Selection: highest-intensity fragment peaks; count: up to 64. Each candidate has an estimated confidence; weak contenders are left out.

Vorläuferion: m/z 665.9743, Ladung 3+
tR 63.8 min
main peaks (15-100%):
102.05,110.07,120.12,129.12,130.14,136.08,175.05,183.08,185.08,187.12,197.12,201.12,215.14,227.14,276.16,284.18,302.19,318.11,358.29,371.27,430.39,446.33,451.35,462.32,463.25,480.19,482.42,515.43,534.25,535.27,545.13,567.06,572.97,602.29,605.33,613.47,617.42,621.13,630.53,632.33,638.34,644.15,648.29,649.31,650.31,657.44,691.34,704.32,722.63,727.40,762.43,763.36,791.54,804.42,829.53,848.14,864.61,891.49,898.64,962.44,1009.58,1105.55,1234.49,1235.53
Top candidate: (+42.01)-SATIEREFEELDAQC(+57.02)R [confident, 99%]
PTMs: acetylation on the N-terminus and carbamidomethylation on C15
Calculated mass: 1994.9004 Da
Mass error: +0.4 ppm
Matched intensity: 47%
Cleavages seen: 10 of 15
Organism: Mus musculus
Measured neutral mass: 1994.901 Da
Fragment ions: 102.05 -> a1+ | 120.12 -> imm(F) | 175.05 -> y1+ | 183.08 -> b2-H2O+ | 201.12 -> b2+ | 284.18 -> b3-H2O+ | 302.19 -> b3+ | 446.33 -> y7++ or y3-NH3+ | 463.25 -> y3+ | 534.25 -> y4+ | 535.27 -> y4+ isotope | 632.33 -> y5-NH3+ | 649.31 -> y5+ | 650.31 -> y5+ isotope | 762.43 -> y6+ | 763.36 -> y6+ isotope | 791.54 -> y12++ | 829.53 -> b7+ | 848.14 -> y13++ | 891.49 -> y7+ | 898.64 -> y14++ | 1105.55 -> b9+ | 1234.49 -> b10+ | 1235.53 -> b10+ isotope

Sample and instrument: Sample organism: Mus musculus. Cleavage enzyme: trypsin. Low-resolution MS/MS; allow 0.5 m/z on fragment masses.